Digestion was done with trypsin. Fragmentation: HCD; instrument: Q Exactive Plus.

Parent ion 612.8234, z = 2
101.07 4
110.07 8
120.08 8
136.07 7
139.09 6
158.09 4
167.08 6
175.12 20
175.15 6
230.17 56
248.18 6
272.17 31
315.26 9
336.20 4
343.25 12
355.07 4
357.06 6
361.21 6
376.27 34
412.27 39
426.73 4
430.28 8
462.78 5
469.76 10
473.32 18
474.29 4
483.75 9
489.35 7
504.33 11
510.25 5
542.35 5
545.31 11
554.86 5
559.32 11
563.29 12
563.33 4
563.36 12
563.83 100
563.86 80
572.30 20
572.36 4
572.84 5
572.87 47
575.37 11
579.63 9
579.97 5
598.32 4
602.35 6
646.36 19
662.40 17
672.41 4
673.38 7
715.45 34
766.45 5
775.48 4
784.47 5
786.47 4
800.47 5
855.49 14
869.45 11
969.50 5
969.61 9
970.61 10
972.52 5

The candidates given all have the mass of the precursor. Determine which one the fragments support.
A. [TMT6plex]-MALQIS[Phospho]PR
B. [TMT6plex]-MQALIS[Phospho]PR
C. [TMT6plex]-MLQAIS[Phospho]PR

Option C, [TMT6plex]-MLQAIS[Phospho]PR. b and y ions matched in the spectrum: 5 for A, 5 for B and 7 for C.

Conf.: 0.99
Interpreted peaks: {"precursor-H3PO4^2": 563.83, "whole tag": 230.17, "y2": 272.17, "y1": 175.12, "b6-H3PO4": 855.49, "b4": 673.38, "b3": 602.35, "b1": 361.21, "y7-H3PO4": 766.45, "b2": 474.29, "b5": 786.47, "y1-NH3": 158.09, "immonium Q": 101.07}